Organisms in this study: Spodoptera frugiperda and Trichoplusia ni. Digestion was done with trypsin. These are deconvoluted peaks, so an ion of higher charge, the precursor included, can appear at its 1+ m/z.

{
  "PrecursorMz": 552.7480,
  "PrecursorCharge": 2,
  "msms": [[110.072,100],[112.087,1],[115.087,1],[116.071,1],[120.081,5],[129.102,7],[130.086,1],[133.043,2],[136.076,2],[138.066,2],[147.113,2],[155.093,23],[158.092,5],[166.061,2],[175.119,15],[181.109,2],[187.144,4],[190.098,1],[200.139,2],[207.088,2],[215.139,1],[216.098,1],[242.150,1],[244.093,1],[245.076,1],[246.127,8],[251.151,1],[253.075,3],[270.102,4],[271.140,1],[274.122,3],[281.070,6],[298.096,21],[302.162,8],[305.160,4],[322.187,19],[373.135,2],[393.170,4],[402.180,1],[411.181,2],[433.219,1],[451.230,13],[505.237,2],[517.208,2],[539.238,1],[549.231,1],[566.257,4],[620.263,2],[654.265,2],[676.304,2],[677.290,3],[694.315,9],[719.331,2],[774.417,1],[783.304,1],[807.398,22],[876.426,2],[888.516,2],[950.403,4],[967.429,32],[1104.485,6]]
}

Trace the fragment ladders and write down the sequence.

Precursor m/z = 552.7480, charge = 2+, neutral mass = 1103.481 Da.

Reading from the C-terminal end, the y series starts at water plus a proton (19.018):
y1 175.119: +156.101 = R
y2 322.187: +147.068 = F
y3 451.230: +129.043 = E
y4 566.257: +115.027 = D
y5 694.315: +128.058 = Q
y6 807.398: +113.083 = L/I
y7 967.429: +160.031 = C(+57.02)
MH+ exceeds the last y ion by 137.06, corresponding to H

Reading the b ions from the N-terminus, with a proton (1.007) as the start:
b2 298.096: +297.089 = a gap consistent with C(+57.02) + H
b3 411.181: +113.085 = L/I
b4 539.238: +128.057 = Q
b5 654.265: +115.027 = D
b6 783.304: +129.039 = E
Remainder from the last b ion to MH+ minus water: 303.17 = a gap consistent with F + R

The match is the peptide HC[Carbamidomethyl]IQDEFR. Its calculated mass is 1103.482 Da. The mass differences alone cannot distinguish L from I.

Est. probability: 99%
Assigned peaks: y1+ +R at 175.12, y2+ +F at 322.19, y3+ +E at 451.23, y4+ +D at 566.26, y5+ +Q at 694.32, y6+ +I at 807.40, y7+ +C[Carbamidomethyl] at 967.43, b2+ +HC[Carbamidomethyl] at 298.10, b3+ +I at 411.18, b4+ +Q at 539.24, b5+ +D at 654.27, b6+ +E at 783.30, y1-NH3+ at 158.09, y2-NH3+ at 305.16, y3-H2O+ at 433.22, y4-NH3+ at 549.23, y5-H2O+ at 676.30, y5-NH3+ at 677.29, y7-NH3+ at 950.40, b3-H2O+ at 393.17, a2+ at 270.10, parent+ at 1104.49, int(QD-CO) at 216.10, int(IQ) at 242.15, int(QD) at 244.09, int(DE) at 245.08, int(C[Carbamidomethyl]I-CO) at 246.13, int(C[Carbamidomethyl]I) at 274.12, int(QDE) at 373.14, int(C[Carbamidomethyl]IQ) at 402.18, int(C[Carbamidomethyl]IQD) at 517.21, immonium H at 110.07, immonium R-NH3 at 112.09, immonium F at 120.08, immonium C(cam) at 133.04